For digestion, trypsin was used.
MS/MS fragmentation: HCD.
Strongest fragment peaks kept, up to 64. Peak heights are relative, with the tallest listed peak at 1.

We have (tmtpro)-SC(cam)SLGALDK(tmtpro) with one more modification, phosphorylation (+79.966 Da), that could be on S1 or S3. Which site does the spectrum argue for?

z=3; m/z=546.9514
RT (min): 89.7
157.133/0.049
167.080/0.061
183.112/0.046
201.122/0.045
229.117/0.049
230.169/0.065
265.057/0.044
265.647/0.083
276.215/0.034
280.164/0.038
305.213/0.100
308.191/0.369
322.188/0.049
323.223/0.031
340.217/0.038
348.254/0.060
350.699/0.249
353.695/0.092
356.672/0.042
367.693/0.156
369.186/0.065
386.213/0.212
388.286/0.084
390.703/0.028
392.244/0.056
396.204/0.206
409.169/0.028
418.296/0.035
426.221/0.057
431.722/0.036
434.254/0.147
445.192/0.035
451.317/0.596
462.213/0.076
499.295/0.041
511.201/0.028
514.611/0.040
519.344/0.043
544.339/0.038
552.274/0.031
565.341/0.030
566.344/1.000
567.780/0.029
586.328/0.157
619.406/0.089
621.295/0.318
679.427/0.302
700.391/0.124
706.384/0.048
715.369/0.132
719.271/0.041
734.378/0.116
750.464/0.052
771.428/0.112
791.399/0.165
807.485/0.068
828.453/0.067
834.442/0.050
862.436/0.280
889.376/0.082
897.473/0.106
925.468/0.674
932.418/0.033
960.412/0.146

Looking at b1 at 392.244 and b2 at 552.274, the match is with S3, not with S1. S3 carries the modification: (tmtpro)-SC(cam)S(ph)LGALDK(tmtpro).

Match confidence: secure
Peak labels:
| m/z | ion |
|---|---|
| 566.344 | y2 |
| 451.317 | y1 |
| 621.295 | b3-H3PO4 |
| 679.427 | y3 |
| 862.436 | b6-H3PO4 |
| 791.399 | b5-H3PO4 |
| 960.412 | b6 |
| 734.378 | b4-H3PO4 |
| 305.213 | whole tag |
| 889.376 | b5 |
| 807.485 | y5 |
| 392.244 | b1 |
| 750.464 | y4 |
| 229.117 | int(LD) |
| 201.122 | int(LD-CO) |
| 719.271 | b3 |
| 340.217 | y3^2 |
| 932.418 | a6 |
| 552.274 | b2 |